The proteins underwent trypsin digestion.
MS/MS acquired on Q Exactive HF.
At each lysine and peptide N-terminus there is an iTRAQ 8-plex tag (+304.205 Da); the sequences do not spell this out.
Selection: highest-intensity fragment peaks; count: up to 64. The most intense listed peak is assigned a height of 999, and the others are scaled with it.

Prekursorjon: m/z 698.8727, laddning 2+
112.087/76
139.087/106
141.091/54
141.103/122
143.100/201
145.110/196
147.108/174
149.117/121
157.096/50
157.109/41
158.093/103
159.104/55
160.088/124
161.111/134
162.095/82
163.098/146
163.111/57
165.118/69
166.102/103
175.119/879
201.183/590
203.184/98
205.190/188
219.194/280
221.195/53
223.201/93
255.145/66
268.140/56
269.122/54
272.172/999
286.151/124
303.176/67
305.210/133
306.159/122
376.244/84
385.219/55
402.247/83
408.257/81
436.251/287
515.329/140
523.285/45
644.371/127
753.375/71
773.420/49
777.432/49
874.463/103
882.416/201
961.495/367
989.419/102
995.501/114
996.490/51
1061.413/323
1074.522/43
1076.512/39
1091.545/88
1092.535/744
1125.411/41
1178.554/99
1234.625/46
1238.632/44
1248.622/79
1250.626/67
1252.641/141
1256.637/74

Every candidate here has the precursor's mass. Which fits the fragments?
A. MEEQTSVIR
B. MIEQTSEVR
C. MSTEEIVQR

C, which is MSTEEIVQR. Number of matched b and y ions: 3 for A, 3 for B and 13 for C.

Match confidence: very strong
Annotated peaks: 112.087 imm R-NH3, 157.109 y1-H2O, 158.093 y1-NH3, 175.119 y1, 286.151 y2-NH3, 303.176 y2, 305.210 tag ion, 385.219 y3-NH3, 402.247 y3, 408.257 a1, 436.251 b1, 515.329 y4, 523.285 b2, 644.371 y5, 753.375 b4, 773.420 y6, 874.463 y7, 882.416 b5, 961.495 y8, 995.501 b6